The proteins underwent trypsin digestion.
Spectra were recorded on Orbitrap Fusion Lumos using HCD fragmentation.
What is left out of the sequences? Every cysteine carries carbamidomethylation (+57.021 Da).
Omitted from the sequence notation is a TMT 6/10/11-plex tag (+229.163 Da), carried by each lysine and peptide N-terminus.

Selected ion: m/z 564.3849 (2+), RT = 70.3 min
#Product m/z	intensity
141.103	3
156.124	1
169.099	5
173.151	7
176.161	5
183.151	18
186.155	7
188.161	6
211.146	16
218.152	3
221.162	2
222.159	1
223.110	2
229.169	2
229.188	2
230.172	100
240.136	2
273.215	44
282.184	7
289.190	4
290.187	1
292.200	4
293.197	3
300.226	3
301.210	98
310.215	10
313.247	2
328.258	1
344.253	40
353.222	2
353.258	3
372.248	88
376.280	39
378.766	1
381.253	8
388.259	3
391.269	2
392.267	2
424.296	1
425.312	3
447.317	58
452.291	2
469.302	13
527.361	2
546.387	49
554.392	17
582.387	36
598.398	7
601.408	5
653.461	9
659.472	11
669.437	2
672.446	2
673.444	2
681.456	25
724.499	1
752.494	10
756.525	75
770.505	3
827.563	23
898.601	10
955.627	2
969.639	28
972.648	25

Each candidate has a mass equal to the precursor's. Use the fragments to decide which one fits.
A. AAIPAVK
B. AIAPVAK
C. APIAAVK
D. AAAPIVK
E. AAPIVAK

Chosen: E (AAPIVAK). Match counts for b and y ions: 9 for A, 8 for B, 6 for C, 7 for D and 13 for E.

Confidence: secure
What each peak is:
- 376.280: y1+
- 447.317: y2+
- 546.387: y3+
- 659.472: y4+
- 756.525: y5+
- 378.766: y5++
- 827.563: y6+
- 301.210: b1+
- 372.248: b2+
- 469.302: b3+
- 582.387: b4+
- 681.456: b5+
- 752.494: b6+
- 273.215: a1+
- 344.253: a2+
- 554.392: a4+
- 653.461: a5+
- 724.499: a6+
- 141.103: int AP-CO
- 169.099: int AP
- 183.151: int PI-CO
- 211.146: int PI
- 282.184: int API
- 310.215: int PIV
- 381.253: int APIV
- 230.172: intact tag